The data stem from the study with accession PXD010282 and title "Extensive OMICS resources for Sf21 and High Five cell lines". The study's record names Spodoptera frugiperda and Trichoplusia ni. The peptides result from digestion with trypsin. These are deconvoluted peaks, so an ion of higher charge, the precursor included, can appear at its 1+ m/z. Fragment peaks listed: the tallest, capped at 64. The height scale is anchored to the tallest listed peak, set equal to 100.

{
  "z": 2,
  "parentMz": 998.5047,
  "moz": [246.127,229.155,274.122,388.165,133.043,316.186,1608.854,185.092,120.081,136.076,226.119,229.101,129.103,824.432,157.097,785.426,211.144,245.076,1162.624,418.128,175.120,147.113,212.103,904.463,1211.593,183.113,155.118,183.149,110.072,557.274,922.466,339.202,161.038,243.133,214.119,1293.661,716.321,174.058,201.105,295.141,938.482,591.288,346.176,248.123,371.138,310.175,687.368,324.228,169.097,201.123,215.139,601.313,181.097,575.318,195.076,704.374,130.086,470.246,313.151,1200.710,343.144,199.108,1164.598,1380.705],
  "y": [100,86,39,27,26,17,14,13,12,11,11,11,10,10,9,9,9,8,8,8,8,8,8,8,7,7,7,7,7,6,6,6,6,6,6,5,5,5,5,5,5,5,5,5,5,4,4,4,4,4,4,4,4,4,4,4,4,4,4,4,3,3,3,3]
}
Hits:
  C(+57.02)INPTFILDHPQIMSPL 0.80
Ions assigned:
- 110.072: immonium H
- 120.081: immonium F
- 133.043: a1+
- 157.097: int SP-CO
- 181.097: int PT-H2O
- 185.092: int SP
- 199.108: int PT
- 211.144: y2-H2O+
- 212.103: int NP
- 226.119: int PQ
- 229.155: y2+
- 246.127: a2+
- 274.122: b2+
- 295.141: int NPT-H2O
- 313.151: int NPT
- 316.186: y3+
- 339.202: int PQI
- 346.176: int PTF
- 371.138: b3-NH3+
- 388.165: b3+
- 470.246: int PQIM
- 557.274: int PQIMS
- 687.368: int PTFILD
- 716.321: b6-NH3+
- 785.426: y7+
- 904.463: y8-H2O+
- 922.466: y8+
- 1211.593: b10+
- 1608.854: y14+